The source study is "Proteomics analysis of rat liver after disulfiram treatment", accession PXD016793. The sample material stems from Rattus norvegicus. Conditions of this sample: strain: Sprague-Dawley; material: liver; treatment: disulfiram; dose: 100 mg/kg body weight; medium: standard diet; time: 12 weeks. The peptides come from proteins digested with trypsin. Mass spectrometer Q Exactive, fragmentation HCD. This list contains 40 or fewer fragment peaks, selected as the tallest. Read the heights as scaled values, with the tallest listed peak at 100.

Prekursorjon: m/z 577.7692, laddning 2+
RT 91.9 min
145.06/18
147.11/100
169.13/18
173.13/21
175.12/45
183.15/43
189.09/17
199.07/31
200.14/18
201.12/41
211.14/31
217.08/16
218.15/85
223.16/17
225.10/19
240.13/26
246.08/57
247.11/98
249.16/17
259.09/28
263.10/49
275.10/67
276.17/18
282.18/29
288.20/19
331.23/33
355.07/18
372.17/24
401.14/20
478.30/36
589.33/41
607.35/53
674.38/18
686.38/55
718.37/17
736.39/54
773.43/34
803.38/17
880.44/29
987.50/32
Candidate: [Gln->pyro-Glu]-QYGSEEFLAK
Estimated probability: 90%
Other contenders: n/a
Modified residues: cyclisation to pyroglutamate on the N-terminus; Error: -4.6 ppm; Explained intensity: 57%; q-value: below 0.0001
Ion assignments:
- y1, 147.11
- y2, 218.15
- y3, 331.23
- y4, 478.30
- y5, 607.35
- y6, 736.39
- y8, 880.44
- b2, 275.10
- y2-H2O, 200.14
- y2-NH3, 201.12
- y5-H2O, 589.33
- y6-H2O, 718.37
- b4-H2O, 401.14
- a2, 247.11
- int(GS), 145.06
- int(SE-CO), 189.09
- int(SE-H2O), 199.07
- int(SE), 217.08
- int(EE), 259.09